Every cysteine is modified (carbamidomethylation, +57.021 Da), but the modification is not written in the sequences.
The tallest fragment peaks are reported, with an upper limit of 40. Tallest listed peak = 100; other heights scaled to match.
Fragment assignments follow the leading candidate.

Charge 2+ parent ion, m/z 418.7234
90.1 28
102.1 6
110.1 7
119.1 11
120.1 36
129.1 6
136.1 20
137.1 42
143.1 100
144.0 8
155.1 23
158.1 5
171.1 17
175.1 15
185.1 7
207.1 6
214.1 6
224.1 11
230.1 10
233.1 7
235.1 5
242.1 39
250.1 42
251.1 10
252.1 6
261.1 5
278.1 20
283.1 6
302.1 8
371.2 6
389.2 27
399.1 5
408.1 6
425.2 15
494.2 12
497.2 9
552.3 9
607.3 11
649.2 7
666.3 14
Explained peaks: y1 +K(+8.01) 155.1; y2 +S 242.1; y3 +F 389.2; y4 +Y 552.3; y5 +N 666.3; b2 +AV 171.1; y1-18 137.1; y2-18 224.1; y3-18 371.2; y5-17 649.2; a2 143.1; F immonium 120.1; Y immonium 136.1
Plausible peptides:
* AVNYFSK(+8.01) - very high
Elemental formula: C33[13C]6H57N7[15N]2O11; Monoisotopic mass: 835.4320 Da; Error: +0.4 ppm; Cleavages seen: 5 of 6; Source protein: Clathrin heavy chain 1 (CLTC, Q00610); Protein's organism: Homo sapiens

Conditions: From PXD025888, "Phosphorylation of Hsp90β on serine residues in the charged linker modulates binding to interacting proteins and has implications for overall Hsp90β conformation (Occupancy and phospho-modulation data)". The biological source of the sample is Homo sapiens. Analysis was carried out on Orbitrap Fusion. The fragment scans are low resolution (about ±0.5 m/z).